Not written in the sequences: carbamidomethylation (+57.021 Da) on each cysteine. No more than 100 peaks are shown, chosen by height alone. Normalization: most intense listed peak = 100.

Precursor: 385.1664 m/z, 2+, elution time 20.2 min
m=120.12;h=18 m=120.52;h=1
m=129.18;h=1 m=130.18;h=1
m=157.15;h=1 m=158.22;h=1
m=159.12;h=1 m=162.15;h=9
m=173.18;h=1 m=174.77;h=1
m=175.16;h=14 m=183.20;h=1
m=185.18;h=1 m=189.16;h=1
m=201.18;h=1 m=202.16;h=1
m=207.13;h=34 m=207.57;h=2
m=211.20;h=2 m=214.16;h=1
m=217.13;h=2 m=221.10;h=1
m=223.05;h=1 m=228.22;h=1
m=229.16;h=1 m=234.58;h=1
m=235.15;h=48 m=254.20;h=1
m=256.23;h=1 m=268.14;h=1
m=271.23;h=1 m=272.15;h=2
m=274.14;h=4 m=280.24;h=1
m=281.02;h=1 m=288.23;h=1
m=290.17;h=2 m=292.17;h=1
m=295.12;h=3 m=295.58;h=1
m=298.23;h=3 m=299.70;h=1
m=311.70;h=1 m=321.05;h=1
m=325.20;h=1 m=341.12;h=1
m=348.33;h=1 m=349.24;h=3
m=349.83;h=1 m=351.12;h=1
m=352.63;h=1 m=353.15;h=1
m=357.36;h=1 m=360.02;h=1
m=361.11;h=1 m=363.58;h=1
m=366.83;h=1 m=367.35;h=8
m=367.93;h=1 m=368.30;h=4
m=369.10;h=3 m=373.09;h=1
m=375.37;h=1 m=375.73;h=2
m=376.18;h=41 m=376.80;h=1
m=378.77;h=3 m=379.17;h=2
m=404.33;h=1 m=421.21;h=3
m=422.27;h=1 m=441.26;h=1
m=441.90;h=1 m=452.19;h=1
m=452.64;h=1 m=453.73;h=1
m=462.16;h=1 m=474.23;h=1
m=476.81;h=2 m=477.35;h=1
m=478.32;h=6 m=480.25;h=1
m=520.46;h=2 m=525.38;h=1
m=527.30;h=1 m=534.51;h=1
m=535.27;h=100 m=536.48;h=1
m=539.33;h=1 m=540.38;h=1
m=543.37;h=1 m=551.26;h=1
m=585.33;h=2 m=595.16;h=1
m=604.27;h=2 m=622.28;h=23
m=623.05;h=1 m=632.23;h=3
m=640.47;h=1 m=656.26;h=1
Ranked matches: {"FSGGMDR": "99%"}
Modifications: none; Elemental formula: C31H48N10O11S; Precursor mass error: -5.5 ppm; Matched intensity: 72%; Bonds covered: 6 of 6; Protein: ABC transporter domain-containing protein (AB1Y20_005507, A0AB34J6F6); Residues whose order the peaks leave open: none
Annotation: 175.16 -> y1, 290.17 -> y2, 421.21 -> y3, 478.32 -> y4, 535.27 -> y5, 622.28 -> y6, 235.15 -> b2, 349.24 -> b4, 604.27 -> y6-H2O, 274.14 -> b3-H2O, 207.13 -> a2, 376.18 -> prec-H2O(2+), 422.27 -> y3+i

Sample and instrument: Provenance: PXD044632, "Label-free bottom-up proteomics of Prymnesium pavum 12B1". Sample: Prymnesium parvum. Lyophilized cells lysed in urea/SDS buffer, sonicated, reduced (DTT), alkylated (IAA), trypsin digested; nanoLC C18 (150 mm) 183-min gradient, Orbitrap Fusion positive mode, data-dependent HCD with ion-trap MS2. Experimental condition: strain: 12B1; material: lyophilized cell pellet; extract: tryptic peptides (urea/SDS lysate). The proteins underwent trypsin digestion. MS/MS on Orbitrap Fusion, fragmentation by CID. Fragments were measured at unit resolution, so match them within 0.5 m/z.